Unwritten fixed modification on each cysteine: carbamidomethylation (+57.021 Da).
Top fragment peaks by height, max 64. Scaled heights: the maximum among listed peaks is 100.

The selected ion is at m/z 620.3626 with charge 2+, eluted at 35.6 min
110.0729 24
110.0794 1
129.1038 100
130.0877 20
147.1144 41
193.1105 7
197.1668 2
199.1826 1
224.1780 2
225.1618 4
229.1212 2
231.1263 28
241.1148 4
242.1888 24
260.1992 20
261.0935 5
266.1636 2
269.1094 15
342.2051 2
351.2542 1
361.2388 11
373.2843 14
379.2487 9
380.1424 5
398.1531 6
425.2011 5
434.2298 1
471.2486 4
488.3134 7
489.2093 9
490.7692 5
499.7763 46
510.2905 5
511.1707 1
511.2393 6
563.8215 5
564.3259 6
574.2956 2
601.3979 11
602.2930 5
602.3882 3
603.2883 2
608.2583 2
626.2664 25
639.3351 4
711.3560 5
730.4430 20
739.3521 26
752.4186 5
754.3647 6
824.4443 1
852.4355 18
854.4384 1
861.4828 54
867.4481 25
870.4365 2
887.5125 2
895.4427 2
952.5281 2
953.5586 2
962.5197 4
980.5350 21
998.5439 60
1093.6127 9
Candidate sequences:
* IKHMEIDIIK (0.99)
Formula: C56H98N14O15S | Monoisotopic mass: 1238.7057 Da | Precursor error: +4.0 ppm | Matched intensity: 80% | Protein match: Vacuolar protein sorting-associated protein 26B (VPS26B, Q4G0F5) | Protein positions: 202-211 | Organism: Homo sapiens | Observed mass: 1238.711 Da | Order taken from the database: none
Ions assigned:
imm H 110.0729
y1-H2O 129.1038
y1-NH3 130.0877
y1 147.1144
b2-H2O 224.1780
b2-NH3 225.1618
internal-ID 229.1212
internal-HM-CO 241.1148
b2 242.1888
y2 260.1992
internal-ME 261.0935
internal-KH 266.1636
internal-HM 269.1094
internal-IDI 342.2051
a3 351.2542
b3-H2O 361.2388
y3 373.2843
b3 379.2487
internal-HME-H2O 380.1424
internal-HME 398.1531
b7(2+) 434.2298
internal-EIDI 471.2486
y4 488.3134
internal-MEID 489.2093
b8(2+) 490.7692
y8(2+) 499.7763
b4 510.2905
internal-HMEI 511.2393
y9(2+) 563.8215
y9(2+) 13C 564.3259
y5 601.3979
b5 639.3351
y6 730.4430
b6 752.4186
y7 861.4828
b7 867.4481
b8-H2O 962.5197
b8 980.5350
y8 998.5439
b9 1093.6127

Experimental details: Origin (species): Homo sapiens. Digested with trypsin. Fragmentation: HCD.